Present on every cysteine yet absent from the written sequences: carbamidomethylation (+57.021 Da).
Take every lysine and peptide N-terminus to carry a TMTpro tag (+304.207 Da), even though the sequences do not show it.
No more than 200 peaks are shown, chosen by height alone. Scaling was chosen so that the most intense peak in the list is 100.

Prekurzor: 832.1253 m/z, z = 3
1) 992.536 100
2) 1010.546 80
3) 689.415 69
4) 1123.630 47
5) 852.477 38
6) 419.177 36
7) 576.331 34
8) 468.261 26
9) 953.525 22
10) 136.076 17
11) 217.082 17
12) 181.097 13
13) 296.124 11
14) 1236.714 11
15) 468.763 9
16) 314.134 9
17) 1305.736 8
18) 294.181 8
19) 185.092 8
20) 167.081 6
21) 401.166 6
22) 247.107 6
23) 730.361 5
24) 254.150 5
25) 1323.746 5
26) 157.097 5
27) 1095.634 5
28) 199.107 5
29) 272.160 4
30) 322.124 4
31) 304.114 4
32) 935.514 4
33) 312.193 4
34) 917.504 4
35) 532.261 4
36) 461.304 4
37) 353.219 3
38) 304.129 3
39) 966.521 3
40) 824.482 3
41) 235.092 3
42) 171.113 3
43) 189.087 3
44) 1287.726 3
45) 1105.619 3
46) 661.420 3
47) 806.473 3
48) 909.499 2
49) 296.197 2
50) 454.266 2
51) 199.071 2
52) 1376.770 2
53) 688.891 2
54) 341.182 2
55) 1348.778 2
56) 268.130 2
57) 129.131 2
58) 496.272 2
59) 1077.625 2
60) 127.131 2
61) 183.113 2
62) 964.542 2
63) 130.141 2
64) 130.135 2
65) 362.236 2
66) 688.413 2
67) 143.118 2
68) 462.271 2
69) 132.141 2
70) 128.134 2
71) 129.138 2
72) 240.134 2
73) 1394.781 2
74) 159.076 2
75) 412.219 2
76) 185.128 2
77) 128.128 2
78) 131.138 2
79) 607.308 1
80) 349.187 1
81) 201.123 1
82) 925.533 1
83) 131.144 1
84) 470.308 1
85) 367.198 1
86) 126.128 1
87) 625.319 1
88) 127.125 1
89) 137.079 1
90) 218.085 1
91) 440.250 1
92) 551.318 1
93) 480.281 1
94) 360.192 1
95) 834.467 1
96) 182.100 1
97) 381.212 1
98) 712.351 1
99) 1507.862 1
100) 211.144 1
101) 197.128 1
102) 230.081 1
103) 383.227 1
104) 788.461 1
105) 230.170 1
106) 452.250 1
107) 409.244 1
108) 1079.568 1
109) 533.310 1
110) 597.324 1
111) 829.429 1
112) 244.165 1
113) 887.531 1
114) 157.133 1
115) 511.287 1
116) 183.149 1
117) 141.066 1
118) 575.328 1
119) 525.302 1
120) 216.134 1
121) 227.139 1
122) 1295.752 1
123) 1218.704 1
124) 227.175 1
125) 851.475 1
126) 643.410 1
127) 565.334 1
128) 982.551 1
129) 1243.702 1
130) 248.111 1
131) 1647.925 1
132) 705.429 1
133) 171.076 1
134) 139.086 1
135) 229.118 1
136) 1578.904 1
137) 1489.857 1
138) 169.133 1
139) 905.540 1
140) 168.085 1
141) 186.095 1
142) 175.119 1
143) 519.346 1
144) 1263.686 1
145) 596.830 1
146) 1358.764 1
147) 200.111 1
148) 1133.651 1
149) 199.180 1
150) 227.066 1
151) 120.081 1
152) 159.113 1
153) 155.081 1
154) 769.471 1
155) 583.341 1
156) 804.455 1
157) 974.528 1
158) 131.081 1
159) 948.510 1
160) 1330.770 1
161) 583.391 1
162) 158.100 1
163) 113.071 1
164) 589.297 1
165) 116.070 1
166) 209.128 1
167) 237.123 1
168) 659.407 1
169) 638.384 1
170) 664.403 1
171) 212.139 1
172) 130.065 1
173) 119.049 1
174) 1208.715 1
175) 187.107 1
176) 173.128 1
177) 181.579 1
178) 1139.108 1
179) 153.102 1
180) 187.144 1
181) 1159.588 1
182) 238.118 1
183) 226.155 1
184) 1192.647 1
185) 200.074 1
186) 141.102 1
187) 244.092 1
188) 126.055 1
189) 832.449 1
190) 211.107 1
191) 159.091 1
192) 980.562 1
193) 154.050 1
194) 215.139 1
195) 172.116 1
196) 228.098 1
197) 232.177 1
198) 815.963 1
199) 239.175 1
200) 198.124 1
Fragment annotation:
- 235.092: y2 +ES
- 322.124: y3 +S
- 419.177: y4 +P
- 532.261: y5 +L
- 730.361: y7 +PT
- 829.429: y8 +V
- 362.236: b1 +G
- 461.304: b2 +V
- 576.331: b3 +D
- 689.415: b4 +I
- 852.477: b5 +Y
- 953.525: b6 +T
- 1010.546: b7 +G
- 1123.630: b8 +L
- 1236.714: b9 +L
- 1323.746: b10 +S
- 1394.781: b11 +A
- 1507.862: b12 +L
- 1578.904: b13 +A
- 217.082: y2-H2O
- 304.114: y3-H2O
- 401.166: y4-H2O
- 712.351: y7-H2O
- 834.467: b5-H2O
- 935.514: b6-H2O
- 992.536: b7-H2O
- 1105.619: b8-H2O
- 1218.704: b9-H2O
- 1305.736: b10-H2O
- 1376.770: b11-H2O
- 1489.857: b12-H2O
- 1647.925: b14-H2O
- 661.420: a4
- 824.482: a5
- 925.533: a6
- 982.551: a7
- 1095.634: a8
- 1208.715: a9
- 1295.752: a10
- 131.081: int(TG-CO)
- 141.066: int(TG-H2O)
- 143.118: int(GL-CO)
- 157.097: int(PS-CO)
- 157.133: int(AL-CO)
- 159.076: int(TG)
- 159.113: int(SV-CO)
- 167.081: int(PS-H2O)
- 169.133: int(VP-CO)
- 171.113: int(GL)
- 173.128: int(LS-CO)
- 181.097: int(PT-H2O)
- 183.113: int(LS-H2O)
- 183.149: int(LP-CO)
- 185.092: int(PS)
- 185.128: int(AL)
- 187.107: int(SV)
- 187.144: int(TL-CO)
- 197.128: int(VP)
- 199.107: int(PT)
- 199.180: int(LL-CO)
- 201.123: int(LS)
- 211.144: int(LP)
- 215.139: int(TL)
- 227.175: int(LL)
- 229.118: int(DI)
- 254.150: int(TGL-H2O)
- 272.160: int(TGL)
- 294.181: int(PTL-H2O)
- 296.124: int(PSE-H2O)
- 312.193: int(PTL)
- 314.134: int(PSE)
- 409.244: int(PTLP)
- 625.319: int(PTLPSE)
- 136.076: Imm-Y
- 126.128: tag reporter
- 127.125: tag reporter
- 127.131: tag reporter
- 128.128: tag reporter
- 128.134: tag reporter
- 129.131: tag reporter
- 129.138: tag reporter
- 130.135: tag reporter
- 130.141: tag reporter
- 131.138: tag reporter
- 131.144: tag reporter
- 132.141: tag reporter
- 137.079: Imm-Y iso1
- 158.100: int(PS-CO) iso1
- 168.085: int(PS-H2O) iso1
- 172.116: int(GL) iso1
- 182.100: int(PT-H2O) iso1
- 186.095: int(PS) iso1
- 200.111: int(PT) iso1
- 218.085: y2-H2O iso1
Suggested sequence: GVDIYTGLLSALASVPTLPSES (very strong)
Monoisotopic mass: 2493.3539 Da | Error: +0.1 ppm | Intensity explained: 83% | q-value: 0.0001 | Protein: N-acyl-aliphatic-L-amino acid amidohydrolase (Acy1, A0A0R4J050) | Location: 387-408 | Observed mass: 2493.354 Da

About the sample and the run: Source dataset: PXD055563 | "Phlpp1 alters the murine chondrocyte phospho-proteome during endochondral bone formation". The specimen is from Mus musculus. Conditions of this sample: material: chondrocytes; extract: total protein (unenriched); fraction: 10. The proteins underwent trypsin digestion. These spectra were measured on Orbitrap Fusion Lumos.